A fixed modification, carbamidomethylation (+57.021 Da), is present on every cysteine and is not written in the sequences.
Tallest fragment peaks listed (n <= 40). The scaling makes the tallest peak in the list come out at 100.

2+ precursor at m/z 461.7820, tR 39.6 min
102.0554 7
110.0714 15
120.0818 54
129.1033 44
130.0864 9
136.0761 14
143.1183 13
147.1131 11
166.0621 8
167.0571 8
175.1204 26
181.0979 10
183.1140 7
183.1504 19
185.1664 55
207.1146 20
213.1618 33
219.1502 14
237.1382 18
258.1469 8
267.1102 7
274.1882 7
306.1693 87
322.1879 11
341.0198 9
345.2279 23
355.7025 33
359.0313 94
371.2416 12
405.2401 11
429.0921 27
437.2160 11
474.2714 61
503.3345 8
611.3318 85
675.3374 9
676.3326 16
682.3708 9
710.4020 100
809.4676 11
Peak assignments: 102.06 is immonium E; 110.07 is immonium H; 175.12 is y1; 185.17 is a2; 213.16 is b2; 237.14 is internal VH; 267.11 is internal HE; 274.19 is y2; 306.17 is y5 2+; 345.23 is y3; 355.70 is y6 2+; 405.24 is y7 2+; 437.22 is internal VHEA; 474.27 is y4; 611.33 is y5; 710.40 is y6; 809.47 is y7
Hits:
- LVVHEAVR (99%)
Mass error: +10.7 ppm; Share of listed intensity explained: 58%; Cleavages seen: 7 of 7; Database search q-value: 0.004; Measured neutral mass: 921.549 Da; Stretches of unproven order: none

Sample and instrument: enzyme=trypsin. These are HCD spectra acquired on Orbitrap Fusion Lumos.